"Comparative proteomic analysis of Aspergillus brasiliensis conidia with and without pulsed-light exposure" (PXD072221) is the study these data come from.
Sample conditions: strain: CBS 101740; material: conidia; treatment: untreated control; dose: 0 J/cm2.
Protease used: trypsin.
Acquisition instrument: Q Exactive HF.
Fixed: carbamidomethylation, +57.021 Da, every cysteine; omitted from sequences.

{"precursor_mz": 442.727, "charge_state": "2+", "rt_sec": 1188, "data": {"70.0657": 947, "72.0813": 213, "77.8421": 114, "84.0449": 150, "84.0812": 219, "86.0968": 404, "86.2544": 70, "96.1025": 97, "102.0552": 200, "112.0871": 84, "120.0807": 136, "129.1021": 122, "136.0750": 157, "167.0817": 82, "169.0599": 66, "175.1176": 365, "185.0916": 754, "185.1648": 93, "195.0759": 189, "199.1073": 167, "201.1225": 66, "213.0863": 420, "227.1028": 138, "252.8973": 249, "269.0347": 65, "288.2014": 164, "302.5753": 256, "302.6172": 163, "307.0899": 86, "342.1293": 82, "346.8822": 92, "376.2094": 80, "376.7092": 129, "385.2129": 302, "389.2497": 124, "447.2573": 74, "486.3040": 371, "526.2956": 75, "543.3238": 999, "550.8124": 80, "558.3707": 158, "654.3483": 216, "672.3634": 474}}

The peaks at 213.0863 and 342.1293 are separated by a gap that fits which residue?
gap=129.0430; residue=glutamate (E); residue mass=129.0426

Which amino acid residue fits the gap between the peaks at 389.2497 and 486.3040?
Observed 97.0543, residue mass 97.0528, matched to proline (P).

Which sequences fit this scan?
DPEGPTLR [very high]

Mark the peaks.
543.3238 y5 | 70.0657 imm(P) | 185.0916 a2 | 672.3634 y6 | 213.0863 b2 | 86.0968 imm(L/I) | 486.3040 y4 | 175.1176 y1 | 385.2129 y7++ | 654.3483 y6-H2O | 102.0552 imm(E) | 195.0759 b2-H2O | 199.1073 internal-PT | 288.2014 y2 | 84.0449 imm(E-H2O) | 227.1028 internal-PE | 389.2497 y3 | 112.0871 imm(R-NH3) | 342.1293 b3 | 376.2094 y7-H2O++ | 526.2956 y5-NH3